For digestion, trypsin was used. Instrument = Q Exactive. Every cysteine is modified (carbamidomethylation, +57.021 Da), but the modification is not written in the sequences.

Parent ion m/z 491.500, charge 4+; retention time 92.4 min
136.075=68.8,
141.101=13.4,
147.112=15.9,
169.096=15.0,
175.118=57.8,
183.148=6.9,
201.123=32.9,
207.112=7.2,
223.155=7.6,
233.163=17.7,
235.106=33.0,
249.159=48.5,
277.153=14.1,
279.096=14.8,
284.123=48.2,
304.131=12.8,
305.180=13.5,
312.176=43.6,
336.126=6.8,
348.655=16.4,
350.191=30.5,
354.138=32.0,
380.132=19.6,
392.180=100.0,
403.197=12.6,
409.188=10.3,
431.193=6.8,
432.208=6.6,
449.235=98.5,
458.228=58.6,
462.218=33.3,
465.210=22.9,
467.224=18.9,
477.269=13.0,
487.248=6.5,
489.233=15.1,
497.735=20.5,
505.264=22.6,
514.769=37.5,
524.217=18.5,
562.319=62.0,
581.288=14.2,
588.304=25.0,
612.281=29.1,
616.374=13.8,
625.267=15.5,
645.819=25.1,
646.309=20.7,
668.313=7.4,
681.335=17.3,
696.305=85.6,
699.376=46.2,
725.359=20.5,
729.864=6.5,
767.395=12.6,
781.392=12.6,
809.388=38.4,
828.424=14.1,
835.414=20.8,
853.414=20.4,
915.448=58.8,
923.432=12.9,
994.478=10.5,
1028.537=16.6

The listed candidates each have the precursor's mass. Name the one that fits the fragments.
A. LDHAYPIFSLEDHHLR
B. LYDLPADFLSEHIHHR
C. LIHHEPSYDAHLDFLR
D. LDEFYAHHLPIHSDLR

Which one? B, LYDLPADFLSEHIHHR. b and y ion matches: 2 for A, 18 for B, 1 for C and 1 for D.

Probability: 99%
Assignments:
136.075: immonium Y
141.101: internal PA-CO
169.096: internal PA
175.118: y1
201.123: internal LS
249.159: a2
277.153: b2
279.096: internal YD
284.123: internal PAD
312.176: y2
336.126: internal SEH-H2O
350.191: y5++
354.138: internal SEH
392.180: b3
431.193: internal PADF
432.208: y3-NH3
449.235: y3
458.228: y7++
467.224: internal LSEH
477.269: a4
489.233: internal YDLP
505.264: b4
514.769: y8++
562.319: y4
588.304: y9++
645.819: y10++
681.335: y11++
699.376: y5
729.864: y12++
828.424: y6
915.448: y7
1028.537: y8